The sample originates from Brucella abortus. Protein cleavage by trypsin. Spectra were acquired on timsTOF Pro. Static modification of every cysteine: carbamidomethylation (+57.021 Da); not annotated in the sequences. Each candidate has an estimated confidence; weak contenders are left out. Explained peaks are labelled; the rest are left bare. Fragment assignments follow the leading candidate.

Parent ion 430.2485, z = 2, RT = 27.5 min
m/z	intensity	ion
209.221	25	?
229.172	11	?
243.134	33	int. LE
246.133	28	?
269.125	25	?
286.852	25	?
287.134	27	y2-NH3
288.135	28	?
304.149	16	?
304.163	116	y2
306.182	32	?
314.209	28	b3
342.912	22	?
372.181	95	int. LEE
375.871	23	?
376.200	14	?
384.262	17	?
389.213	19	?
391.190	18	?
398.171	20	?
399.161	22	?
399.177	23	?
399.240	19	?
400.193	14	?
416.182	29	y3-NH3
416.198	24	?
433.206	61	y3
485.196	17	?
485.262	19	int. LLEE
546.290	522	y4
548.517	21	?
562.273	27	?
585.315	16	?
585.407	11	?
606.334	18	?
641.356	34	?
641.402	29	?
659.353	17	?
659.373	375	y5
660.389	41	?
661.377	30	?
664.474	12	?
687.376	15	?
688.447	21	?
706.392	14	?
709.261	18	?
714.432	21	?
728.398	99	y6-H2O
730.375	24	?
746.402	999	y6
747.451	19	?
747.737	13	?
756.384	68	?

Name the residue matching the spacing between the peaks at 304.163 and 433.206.
Measured gap 129.043 versus residue mass 129.043: a match to glutamate (E).

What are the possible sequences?
ISLLEER
Match probability: 99%

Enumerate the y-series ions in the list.
y2, y3, y4, y5 and y6.

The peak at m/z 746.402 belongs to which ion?
The peak at m/z 746.402 comes from y6, that is, the last 6 residues (SLLEER), charge 1+.